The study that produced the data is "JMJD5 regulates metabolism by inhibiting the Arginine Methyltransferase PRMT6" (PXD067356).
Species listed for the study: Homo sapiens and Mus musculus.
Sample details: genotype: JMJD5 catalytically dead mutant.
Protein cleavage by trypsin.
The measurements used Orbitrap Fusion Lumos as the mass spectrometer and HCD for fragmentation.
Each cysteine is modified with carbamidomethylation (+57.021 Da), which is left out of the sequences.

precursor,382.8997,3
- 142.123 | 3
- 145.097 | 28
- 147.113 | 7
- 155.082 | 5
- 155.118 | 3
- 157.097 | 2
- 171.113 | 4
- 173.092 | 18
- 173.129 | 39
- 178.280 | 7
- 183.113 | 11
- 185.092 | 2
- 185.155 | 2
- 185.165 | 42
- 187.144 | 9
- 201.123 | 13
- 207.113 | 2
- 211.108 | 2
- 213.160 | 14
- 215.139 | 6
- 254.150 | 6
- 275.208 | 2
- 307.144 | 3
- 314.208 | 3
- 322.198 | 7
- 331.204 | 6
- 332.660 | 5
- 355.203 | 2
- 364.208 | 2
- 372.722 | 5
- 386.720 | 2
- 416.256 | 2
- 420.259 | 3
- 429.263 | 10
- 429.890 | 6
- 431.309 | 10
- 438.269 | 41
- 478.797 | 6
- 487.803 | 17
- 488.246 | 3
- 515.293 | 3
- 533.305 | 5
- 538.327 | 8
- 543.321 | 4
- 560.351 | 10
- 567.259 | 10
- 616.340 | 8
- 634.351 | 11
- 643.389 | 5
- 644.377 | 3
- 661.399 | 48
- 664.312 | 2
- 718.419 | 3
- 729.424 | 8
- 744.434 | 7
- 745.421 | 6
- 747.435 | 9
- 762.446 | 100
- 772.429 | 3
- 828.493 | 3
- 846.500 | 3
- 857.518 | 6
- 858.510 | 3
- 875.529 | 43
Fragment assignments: 145.097 = a2, 147.113 = y1, 155.082 = b2-H2O, 173.092 = b2, 173.129 = int TV-CO, 183.113 = int TV-H2O, 185.165 = int VL-CO, 187.144 = int LT-CO, 201.123 = int TV, 213.160 = int VL, 215.139 = int LT, 254.150 = b3-H2O, 275.208 = y2, 314.208 = int TVL, 322.198 = y5-H2O 2+, 331.204 = y5 2+, 372.722 = y6-H2O 2+, 429.263 = y7-H2O 2+, 431.309 = y3, 438.269 = y7 2+, 478.797 = y8-H2O 2+, 487.803 = y8 2+, 488.246 = int TTER, 515.293 = int TERK, 538.327 = y9 2+, 543.321 = y4-NH3, 560.351 = y4, 643.389 = y5-H2O, 644.377 = y5-NH3, 661.399 = y5, 744.434 = y6-H2O, 745.421 = y6-NH3, 762.446 = y6, 857.518 = y7-H2O, 858.510 = y7-NH3, 875.529 = y7
Ranking:
1. ATVLTTERKK	confident, 99%
PTMs: none; Mass error: +0.4 ppm; Share of listed intensity explained: 82%; Cleavages seen: 9 of 9